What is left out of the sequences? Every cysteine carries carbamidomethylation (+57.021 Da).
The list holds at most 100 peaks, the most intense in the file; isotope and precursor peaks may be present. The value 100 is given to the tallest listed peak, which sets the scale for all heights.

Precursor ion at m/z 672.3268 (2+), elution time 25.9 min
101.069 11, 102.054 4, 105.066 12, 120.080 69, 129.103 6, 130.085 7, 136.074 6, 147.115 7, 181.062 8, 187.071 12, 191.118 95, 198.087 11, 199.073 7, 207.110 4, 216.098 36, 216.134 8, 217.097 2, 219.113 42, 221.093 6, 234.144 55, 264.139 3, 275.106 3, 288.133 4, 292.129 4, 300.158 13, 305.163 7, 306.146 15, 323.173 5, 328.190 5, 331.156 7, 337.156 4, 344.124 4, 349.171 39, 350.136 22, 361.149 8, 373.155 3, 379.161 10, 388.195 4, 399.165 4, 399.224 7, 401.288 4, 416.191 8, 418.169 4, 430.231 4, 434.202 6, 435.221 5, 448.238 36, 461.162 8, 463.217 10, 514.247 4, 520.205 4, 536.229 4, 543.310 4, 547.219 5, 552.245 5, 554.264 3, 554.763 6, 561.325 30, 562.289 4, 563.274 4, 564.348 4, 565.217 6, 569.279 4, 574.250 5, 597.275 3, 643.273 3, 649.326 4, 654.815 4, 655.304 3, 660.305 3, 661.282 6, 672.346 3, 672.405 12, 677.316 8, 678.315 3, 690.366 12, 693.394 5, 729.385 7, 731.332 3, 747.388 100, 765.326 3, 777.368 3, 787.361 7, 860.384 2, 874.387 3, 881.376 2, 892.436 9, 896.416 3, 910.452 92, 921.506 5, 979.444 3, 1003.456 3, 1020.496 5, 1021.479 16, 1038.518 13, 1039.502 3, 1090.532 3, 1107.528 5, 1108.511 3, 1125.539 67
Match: AFSQYGEIVDSK
Match probability: 0.99
Other candidates: -
PTMs: none
Matched intensity: 79%
Backbone bonds with an ion: 10 of 11
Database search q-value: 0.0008
From protein: Glycine-rich RNA-binding, abscisic acid-inducible protein-like (LOC101507444, A0A1S2YND7)
Residues: 27-38
Protein's organism: Cicer arietinum
Observed mass: 1342.639 Da
Residues the ladder does not order: A1-F2
Fragment ions: 747.388 (y_7), 191.118 (a_2), 910.452 (y_8), 120.080 (imm. F), 1125.539 (y_10), 234.144 (y_2), 219.113 (b_2), 349.171 (y_3), 216.098 (internal SQ), 448.238 (y_4), 561.325 (y_5), 350.136 (internal YGE), 1021.479 (y_9-NH3), 306.146 (b_3), 300.158 (internal GEI), 1038.518 (y_9), 690.366 (y_6), 187.071 (internal GE), 198.087 (internal SQ-H2O), 463.217 (internal YGEI), 379.161 (internal SQY), 892.436 (y_8-H2O), 416.191 (b_4-H2O), 216.134 (y_2-H2O), 361.149 (internal SQY-H2O), 147.115 (y_1), 729.385 (y_7-H2O), 130.085 (y_1-NH3), 399.224 (internal GEIV), 129.103 (y_1-H2O), 221.093 (internal YG), 434.202 (b_4), 554.763 (y_10-NH3++), 136.074 (imm. Y), 1020.496 (y_9-H2O), 1107.528 (y_10-H2O), 543.310 (y_5-H2O), 102.054 (imm. E), 292.129 (internal QY), 430.231 (y_4-H2O), 563.274 (y_10++), 288.133 (b_3-H2O), 1108.511 (y_10-NH3), 554.264 (y_10-H2O++), 765.326 (b_7-H2O), 896.416 (b_8)

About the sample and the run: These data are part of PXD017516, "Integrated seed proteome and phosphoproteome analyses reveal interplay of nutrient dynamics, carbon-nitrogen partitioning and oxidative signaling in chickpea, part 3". Organism(s): Cicer arietinum. enzyme=trypsin. Measured on TripleTOF 6600.